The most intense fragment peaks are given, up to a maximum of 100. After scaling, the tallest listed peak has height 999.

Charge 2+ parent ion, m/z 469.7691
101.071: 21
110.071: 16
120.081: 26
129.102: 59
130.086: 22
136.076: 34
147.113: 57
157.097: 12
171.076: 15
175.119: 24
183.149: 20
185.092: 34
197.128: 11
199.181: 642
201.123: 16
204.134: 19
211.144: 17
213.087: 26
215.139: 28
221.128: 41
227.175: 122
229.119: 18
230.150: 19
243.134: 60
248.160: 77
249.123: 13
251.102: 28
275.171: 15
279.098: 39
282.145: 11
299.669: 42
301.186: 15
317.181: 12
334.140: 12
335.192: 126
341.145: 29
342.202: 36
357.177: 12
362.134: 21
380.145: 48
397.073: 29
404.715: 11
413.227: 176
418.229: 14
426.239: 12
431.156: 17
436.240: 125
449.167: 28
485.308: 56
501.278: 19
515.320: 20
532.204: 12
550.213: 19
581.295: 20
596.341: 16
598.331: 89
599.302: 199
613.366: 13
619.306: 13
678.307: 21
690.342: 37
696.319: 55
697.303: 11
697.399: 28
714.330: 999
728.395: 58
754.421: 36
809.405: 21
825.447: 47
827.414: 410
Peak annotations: 147.11 -> y1+ +K; 204.13 -> y2+ +G; 275.17 -> y3+ +A; 485.31 -> y5+ +PL; 613.37 -> y6+ +Q; 728.40 -> y7+ +D; 825.45 -> y8+ +P; 413.23 -> y8++; 211.14 -> b2+ +LP; 129.10 -> y1-H2O+; 130.09 -> y1-NH3+; 596.34 -> y6-NH3+; 404.72 -> y8-NH3++; 183.15 -> a2+; 101.07 -> Q immonium
Leading candidate: LPDQPLAGK (confidence 90%)
PTMs: none
Elemental formula: C42H71N11O13
Calculated monoisotopic mass: 937.5233 Da
Intensity explained: 14%
Cleavages seen: 7 of 8
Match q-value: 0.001

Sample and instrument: Cleaved with trypsin. For these measurements the instrument was Orbitrap Exploris 480 and fragmentation was done by HCD.